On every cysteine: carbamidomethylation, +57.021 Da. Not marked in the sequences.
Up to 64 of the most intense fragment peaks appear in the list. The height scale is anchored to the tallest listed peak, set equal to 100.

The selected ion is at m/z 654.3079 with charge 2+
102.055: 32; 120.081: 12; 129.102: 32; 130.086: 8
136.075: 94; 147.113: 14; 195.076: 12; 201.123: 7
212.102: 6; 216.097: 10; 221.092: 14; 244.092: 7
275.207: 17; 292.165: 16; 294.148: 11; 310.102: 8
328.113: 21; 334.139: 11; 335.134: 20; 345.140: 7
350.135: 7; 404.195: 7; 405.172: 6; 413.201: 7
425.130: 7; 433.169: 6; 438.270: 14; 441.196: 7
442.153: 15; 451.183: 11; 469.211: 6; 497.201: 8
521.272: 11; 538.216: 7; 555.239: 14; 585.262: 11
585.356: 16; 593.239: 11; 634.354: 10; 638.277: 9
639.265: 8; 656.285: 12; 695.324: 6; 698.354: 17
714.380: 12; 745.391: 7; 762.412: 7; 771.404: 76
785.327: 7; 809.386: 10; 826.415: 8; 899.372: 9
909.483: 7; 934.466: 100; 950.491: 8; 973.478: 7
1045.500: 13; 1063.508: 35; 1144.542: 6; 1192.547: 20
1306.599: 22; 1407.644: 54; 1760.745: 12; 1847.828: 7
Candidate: YGNFQLYQM[Oxidation]K
Probability: 99%
Mods: oxidation on M9 | Share of listed intensity explained: 30% | Bonds covered: 7 of 9 | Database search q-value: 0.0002 | Precursor neutral mass: 1306.601 Da | Residues whose order the peaks leave open: L6-Q8
Matched peaks:
Imm-F 120.081
y1-H2O 129.102
y1-NH3 130.086
Imm-Y 136.075
y1 147.113
b2 221.092
y2 294.148
b3 335.134
y3-H2O 404.195
y4-CH4SO 521.272
b5-NH3 593.239
y5-CH4SO 634.354
y5 698.354
y6-CH4SO 762.412
y6-NH3 809.386
y6 826.415
y7-CH4SO 909.483
y7 973.478
y9 1144.542

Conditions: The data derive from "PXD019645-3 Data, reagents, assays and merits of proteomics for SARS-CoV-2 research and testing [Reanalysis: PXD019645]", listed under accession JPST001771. Sample details: material: cells. Digest: trypsin. The spectra were recorded on Orbitrap Fusion Lumos.